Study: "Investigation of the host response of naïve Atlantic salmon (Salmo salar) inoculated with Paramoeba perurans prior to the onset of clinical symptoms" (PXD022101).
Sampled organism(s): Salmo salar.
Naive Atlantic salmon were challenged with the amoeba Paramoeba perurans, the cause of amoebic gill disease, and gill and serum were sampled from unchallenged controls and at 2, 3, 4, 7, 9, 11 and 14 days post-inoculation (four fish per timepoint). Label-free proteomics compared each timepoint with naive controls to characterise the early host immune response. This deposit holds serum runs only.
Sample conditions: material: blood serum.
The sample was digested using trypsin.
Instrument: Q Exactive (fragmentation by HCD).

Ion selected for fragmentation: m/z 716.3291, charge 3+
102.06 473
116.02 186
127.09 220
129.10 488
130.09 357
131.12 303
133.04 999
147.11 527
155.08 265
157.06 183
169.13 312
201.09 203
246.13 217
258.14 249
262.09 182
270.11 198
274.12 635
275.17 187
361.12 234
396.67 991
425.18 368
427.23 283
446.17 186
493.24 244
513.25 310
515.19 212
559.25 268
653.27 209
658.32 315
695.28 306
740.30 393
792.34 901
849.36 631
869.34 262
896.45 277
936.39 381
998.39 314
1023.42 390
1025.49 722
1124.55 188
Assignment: DGPVERIEEVSSGPGC[+57.0215]EAMK
Estimated confidence: fairly high
Modifications: carbamidomethylation on C16 | Calculated mass: 2145.9671 Da | Mass error: -0.7 ppm | Protein: Fibrinogen alpha chain (LOC106578169, A0A1S3N9Y0) | Neutral mass: 2145.965 Da
Fragment ions:
m/z 102.06: imm E
m/z 127.09: internal GP-CO
m/z 129.10: y_1-H2O
m/z 130.09: y_1-NH3
m/z 133.04: imm C(cam)
m/z 147.11: y_1
m/z 155.08: internal GP
m/z 201.09: internal EA
m/z 270.11: b_3
m/z 361.12: internal C[+57.0215]EA
m/z 396.67: y_7^2+
m/z 425.18: y_8^2+
m/z 513.25: b_9^2+
m/z 515.19: internal PGC[+57.0215]EA
m/z 695.28: y_6
m/z 792.34: y_7
m/z 849.36: y_8
m/z 896.45: b_8
m/z 936.39: y_9
m/z 1023.42: y_10
m/z 1025.49: b_9
m/z 1124.55: b_10
Probably mixed in: LC[+57.0215]LGDVC[+57.0215]TC[+57.0215]AEESC[+57.0215]SMQK, 3+, precursor 716.62. Ions: b_2 274.12, y_2 275.17, y_4 493.24, b_5 559.25, y_5 653.27, b_6 658.32, y_6 740.30, y_7 869.34, y_8 998.39